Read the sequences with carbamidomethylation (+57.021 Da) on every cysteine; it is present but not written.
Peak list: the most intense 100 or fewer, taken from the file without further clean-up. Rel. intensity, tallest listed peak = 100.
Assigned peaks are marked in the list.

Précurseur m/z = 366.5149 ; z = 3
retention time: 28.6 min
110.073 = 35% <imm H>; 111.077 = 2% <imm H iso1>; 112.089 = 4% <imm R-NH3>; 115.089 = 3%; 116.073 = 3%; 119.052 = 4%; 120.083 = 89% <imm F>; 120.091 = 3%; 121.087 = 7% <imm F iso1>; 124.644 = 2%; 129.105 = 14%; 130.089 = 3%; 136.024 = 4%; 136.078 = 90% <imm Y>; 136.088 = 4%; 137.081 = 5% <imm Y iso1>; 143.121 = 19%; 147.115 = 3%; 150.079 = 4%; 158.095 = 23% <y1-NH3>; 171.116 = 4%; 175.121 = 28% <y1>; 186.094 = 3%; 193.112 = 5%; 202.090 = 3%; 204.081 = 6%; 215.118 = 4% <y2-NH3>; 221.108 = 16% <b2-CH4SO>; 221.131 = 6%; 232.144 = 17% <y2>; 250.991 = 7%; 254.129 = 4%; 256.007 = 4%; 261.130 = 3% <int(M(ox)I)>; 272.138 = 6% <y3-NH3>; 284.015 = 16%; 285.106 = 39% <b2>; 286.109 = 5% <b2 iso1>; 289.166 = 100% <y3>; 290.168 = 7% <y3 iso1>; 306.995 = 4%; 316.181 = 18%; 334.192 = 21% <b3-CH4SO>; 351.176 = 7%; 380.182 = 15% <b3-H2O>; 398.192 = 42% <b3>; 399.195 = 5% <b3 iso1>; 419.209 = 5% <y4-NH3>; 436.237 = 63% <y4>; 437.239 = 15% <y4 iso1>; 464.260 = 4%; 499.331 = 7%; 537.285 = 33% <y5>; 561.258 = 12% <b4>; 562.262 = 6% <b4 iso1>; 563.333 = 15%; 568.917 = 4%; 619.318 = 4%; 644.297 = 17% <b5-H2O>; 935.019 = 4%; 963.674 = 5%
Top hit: HM(ox)IYTFGGR
Match probability: 99%
PTMs: oxidation on M2
Error: +9.5 ppm
Matched intensity: 79%
Bond coverage: 7 of 8
Protein: Muskelin (MKLN1, Q9UL63)
Measured neutral mass: 1096.523 Da
Residues the ladder does not order: H1-M2

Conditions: The sample was obtained from Homo sapiens. Cleaved with trypsin. The experiment used HCD for fragmentation.